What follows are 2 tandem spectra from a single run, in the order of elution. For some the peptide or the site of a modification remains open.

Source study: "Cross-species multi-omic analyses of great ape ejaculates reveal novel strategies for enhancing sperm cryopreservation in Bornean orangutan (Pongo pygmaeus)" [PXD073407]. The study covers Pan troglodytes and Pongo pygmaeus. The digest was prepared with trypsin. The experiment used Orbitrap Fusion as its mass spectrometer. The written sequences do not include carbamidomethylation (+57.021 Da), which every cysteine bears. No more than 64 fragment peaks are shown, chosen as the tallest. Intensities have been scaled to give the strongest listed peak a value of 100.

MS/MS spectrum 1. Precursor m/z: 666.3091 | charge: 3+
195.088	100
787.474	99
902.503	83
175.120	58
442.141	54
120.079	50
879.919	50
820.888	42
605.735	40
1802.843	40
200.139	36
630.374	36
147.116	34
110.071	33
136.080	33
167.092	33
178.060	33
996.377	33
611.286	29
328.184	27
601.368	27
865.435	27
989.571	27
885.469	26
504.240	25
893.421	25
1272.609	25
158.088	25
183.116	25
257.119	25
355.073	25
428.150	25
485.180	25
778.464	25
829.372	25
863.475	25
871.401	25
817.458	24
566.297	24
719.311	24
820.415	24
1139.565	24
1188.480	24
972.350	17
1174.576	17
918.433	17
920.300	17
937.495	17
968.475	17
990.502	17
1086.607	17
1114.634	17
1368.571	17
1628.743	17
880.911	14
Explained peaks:
- 110.071: imm(H)
- 167.092: a2+
- 175.120: y1+
- 195.088: b2+
- 442.141: b8++
- 601.368: y5+
- 605.735: b11++
- 787.474: y7+
- 885.469: y8-NH3+
- 893.421: y16-NH3++
- 902.503: y8+
- 996.377: b9+
- 1114.634: y10+
- 1802.843: y16+
Sequence: GHYTEGAELVDSVLDVVR and a calcium ion in place of two protons (+37.947 Da), position not fixed by the fragments
Confidence: low

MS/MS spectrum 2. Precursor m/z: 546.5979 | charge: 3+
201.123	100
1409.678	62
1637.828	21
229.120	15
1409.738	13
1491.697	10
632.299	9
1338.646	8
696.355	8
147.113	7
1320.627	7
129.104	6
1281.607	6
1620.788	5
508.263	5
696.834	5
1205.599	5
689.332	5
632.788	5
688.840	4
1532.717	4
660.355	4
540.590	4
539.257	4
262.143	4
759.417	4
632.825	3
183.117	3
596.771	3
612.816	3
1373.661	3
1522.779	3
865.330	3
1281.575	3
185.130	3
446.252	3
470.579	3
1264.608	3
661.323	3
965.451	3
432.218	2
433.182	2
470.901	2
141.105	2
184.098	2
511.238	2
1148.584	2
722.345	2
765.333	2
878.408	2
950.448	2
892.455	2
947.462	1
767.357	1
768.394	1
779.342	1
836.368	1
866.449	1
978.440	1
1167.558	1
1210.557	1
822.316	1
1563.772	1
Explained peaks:
- 129.104: y1-H2O+
- 147.113: y1+
- 185.130: int LA
- 201.123: a2+
- 229.120: b2+
- 262.143: y2+
- 446.252: y4+
- 508.263: y14+++
- 540.590: precursor-H2O+++
- 660.355: y6+
- 661.323: y12-NH3++
- 696.834: y13-NH3++
- 759.417: y7+
- 950.448: a9+
- 978.440: b9+
- 1320.627: y12-H2O+
- 1338.646: y12+
- 1409.678: y13+
- 1491.697: b14+
- 1522.779: y14+
Sequence: DLADELALVDVALDK with a calcium ion in place of two protons (+37.947 Da) (unlocalised)
Confidence: fairly high